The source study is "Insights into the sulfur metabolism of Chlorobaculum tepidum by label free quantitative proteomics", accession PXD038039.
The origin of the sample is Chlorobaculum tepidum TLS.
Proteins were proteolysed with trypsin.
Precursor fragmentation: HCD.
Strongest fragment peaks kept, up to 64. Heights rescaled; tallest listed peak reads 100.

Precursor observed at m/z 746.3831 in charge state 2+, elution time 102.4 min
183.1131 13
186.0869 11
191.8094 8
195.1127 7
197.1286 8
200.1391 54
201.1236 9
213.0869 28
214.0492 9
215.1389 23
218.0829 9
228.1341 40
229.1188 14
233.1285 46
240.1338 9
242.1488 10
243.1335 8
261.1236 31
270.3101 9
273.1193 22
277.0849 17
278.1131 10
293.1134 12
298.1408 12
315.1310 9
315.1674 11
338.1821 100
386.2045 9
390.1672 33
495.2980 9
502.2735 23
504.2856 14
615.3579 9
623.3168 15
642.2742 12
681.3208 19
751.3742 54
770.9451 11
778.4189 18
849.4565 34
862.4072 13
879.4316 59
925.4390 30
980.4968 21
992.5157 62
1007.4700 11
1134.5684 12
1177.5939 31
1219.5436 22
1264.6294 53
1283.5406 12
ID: NLSGQLQGAVADYR
Chance of being right: 0.99
PTMs: none | Formula: C63H102N20O22 | Monoisotopic mass: 1490.7478 Da | Matched intensity: 51% | Cleavages seen: 7 of 13 | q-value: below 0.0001 | Source protein: TPR domain protein (CT2075, Q8KAT0) | Protein positions: 157-170 | Organism: Chlorobaculum tepidum
Annotated peaks:
183.1131 13 internal LS-H2O
186.0869 11 internal GQ
191.8094 8 none
195.1127 7 none
197.1286 8 none
200.1391 54 a2+
201.1236 9 internal LS
213.0869 28 none
214.0492 9 none
215.1389 23 none
218.0829 9 none
228.1341 40 b2+
229.1188 14 none
233.1285 46 none
240.1338 9 none
242.1488 10 internal QL
243.1335 8 none
261.1236 31 none
270.3101 9 none
273.1193 22 internal SGQ
277.0849 17 none
278.1131 10 none
293.1134 12 none
298.1408 12 b3-NH3+
315.1310 9 none
315.1674 11 b3+
338.1821 100 y2+
386.2045 9 internal LSGQ
390.1672 33 none
495.2980 9 none
502.2735 23 none
504.2856 14 none
615.3579 9 none
623.3168 15 y5+
642.2742 12 none
681.3208 19 none
751.3742 54 y7+
770.9451 11 none
778.4189 18 none
849.4565 34 none
862.4072 13 y8-NH3+
879.4316 59 y8+
925.4390 30 none
980.4968 21 none
992.5157 62 y9+
1007.4700 11 none
1134.5684 12 none
1177.5939 31 y11+
1219.5436 22 none
1264.6294 53 y12+
1283.5406 12 none